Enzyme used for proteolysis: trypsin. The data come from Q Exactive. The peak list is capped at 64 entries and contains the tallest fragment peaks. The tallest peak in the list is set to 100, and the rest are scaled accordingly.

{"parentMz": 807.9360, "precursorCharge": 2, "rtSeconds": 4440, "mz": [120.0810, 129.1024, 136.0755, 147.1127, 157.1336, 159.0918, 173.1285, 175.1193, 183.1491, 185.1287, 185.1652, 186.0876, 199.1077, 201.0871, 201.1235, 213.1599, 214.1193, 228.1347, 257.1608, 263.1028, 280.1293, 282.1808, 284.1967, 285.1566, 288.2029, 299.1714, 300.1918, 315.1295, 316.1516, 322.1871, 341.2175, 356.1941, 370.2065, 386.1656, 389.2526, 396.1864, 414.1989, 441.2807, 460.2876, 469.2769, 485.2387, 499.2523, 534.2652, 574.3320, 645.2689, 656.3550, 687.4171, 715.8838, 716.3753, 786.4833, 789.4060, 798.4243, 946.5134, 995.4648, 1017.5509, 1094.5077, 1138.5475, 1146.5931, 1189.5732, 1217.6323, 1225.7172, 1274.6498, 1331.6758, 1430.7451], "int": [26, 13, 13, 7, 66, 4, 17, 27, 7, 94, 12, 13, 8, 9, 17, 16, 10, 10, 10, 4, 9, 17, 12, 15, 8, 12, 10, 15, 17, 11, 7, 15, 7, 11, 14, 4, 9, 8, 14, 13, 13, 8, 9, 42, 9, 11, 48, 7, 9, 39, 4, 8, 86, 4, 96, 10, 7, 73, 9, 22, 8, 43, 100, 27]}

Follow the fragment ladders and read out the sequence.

The precursor at m/z 807.9360, charge 2+, has a neutral mass of 1613.857 Da.

The y series goes from the C-terminus, and its starting value is water plus a proton (19.018):
y1 175.1193: +156.1015 = R
y2 288.2029: +113.0836 = L/I
y3 389.2526: +101.0497 = T
y4 460.2876: +71.0350 = A
y5 574.3320: +114.0444 = N
y6 687.4171: +113.0851 = L/I
y7 786.4833: +99.0662 = V
y8 946.5134: +160.0301 = C(+57.02)
y9 1017.5509: +71.0375 = A
y10 1146.5931: +129.0422 = E
y11 1217.6323: +71.0392 = A
y12 1274.6498: +57.0175 = G
y13 1331.6758: +57.0260 = G
y14 1430.7451: +99.0693 = V
The gap from the last y ion to the whole peptide (MH+) is 184.12, which corresponds to possibly A + L/I (order not shown)

b ions: N-terminus first, starting mass one proton (1.007):
b2 185.1287: +184.1214 = possibly A + L/I (order not shown)
b3 284.1967: +99.0680 = V
b4 341.2175: +57.0208 = G
b? 469.2769: +128.0594 = possibly Q, or A + G (order not shown)

Partial sequence: [gap 184.1214]VGGAEAC[Carbamidomethyl]VLNATLR. Mass does not tell L from I, so L stands for either.

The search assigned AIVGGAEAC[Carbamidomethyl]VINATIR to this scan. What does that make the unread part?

The gap of 184.1214 is AI, calculated 184.121.
The whole peptide comes to 1613.856 Da, against 1613.857 measured.

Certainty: 99%
Annotation: 157.1336 is a2 | 175.1193 is y1 | 185.1287 is b2 | 185.1652 is int. IV-28 | 186.0876 is int. NA | 201.0871 is int. AE | 213.1599 is int. IV | 214.1193 is int. VGG | 228.1347 is int. IN | 284.1967 is b3 | 285.1566 is int. VGGA | 288.2029 is y2 | 299.1714 is int. INA | 315.1295 is int. GGAE | 341.2175 is b4 | 389.2526 is y3 | 441.2807 is a6 | 460.2876 is y4 | 469.2769 is b6 | 574.3320 is y5 | 687.4171 is y6 | 786.4833 is y7 | 946.5134 is y8 | 1017.5509 is y9 | 1138.5475 is b12-17 | 1146.5931 is y10 | 1217.6323 is y11 | 1274.6498 is y12 | 1331.6758 is y13 | 1430.7451 is y14